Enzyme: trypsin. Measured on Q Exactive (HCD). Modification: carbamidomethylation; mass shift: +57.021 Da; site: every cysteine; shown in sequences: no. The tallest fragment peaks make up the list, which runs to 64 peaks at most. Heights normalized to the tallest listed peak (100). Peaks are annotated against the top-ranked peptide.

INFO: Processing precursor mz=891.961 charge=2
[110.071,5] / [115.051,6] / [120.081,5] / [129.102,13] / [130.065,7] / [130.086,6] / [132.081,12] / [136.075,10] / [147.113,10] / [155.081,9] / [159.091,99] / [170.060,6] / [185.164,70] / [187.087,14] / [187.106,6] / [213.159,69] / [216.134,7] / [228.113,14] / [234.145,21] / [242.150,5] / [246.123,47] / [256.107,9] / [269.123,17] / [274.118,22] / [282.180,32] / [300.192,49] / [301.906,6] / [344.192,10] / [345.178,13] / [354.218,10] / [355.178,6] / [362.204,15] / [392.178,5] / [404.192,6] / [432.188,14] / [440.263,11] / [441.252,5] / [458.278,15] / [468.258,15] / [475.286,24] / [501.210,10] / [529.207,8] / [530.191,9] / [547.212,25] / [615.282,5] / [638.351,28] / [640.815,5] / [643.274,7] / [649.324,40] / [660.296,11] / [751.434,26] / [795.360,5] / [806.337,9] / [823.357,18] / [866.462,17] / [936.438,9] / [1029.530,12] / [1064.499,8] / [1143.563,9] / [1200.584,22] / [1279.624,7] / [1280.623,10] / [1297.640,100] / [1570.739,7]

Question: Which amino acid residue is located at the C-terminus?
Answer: It is lysine (K).

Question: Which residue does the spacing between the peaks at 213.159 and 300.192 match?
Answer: A residue mass of 87.032, that of serine (S), matches the observed gap of 87.033.

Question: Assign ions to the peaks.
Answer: 147.11 is y(1), 234.15 is y(2), 362.20 is y(3), 475.29 is y(4), 638.35 is y(5), 751.43 is y(6), 866.46 is y(7), 1029.53 is y(8), 1143.56 is y(9), 1200.58 is y(10), 1297.64 is y(11), 649.32 is y(11)++, 1570.74 is y(13), 213.16 is b(2), 300.19 is b(3), 129.10 is y(1)-H2O, 130.09 is y(1)-NH3, 216.13 is y(2)-H2O, 344.19 is y(3)-H2O, 345.18 is y(3)-NH3, 1279.62 is y(11)-H2O, 1280.62 is y(11)-NH3, 640.82 is y(11)-NH3++, 282.18 is b(3)-H2O, 468.26 is b(4)-H2O, 185.16 is a(2), 155.08 is internal PG, 187.11 is internal VS, 242.15 is internal LQ, 246.12 is internal SW-CO, 256.11 is internal SW-H2O, 269.12 is internal PGN, 274.12 is internal SW, 392.18 is internal YDL, 432.19 is internal PGNY, 547.21 is internal PGNYD, 660.30 is internal PGNYDL, 136.08 is immonium Y, 159.09 is immonium W

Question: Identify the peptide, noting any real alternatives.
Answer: LVSWPGNYDLYLQSK (confident, 99%)

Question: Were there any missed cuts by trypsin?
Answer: No site was missed.

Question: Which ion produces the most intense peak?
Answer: m/z 1297.640 = y(11); the last 11 residues (PGNYDLYLQSK), charge 1+.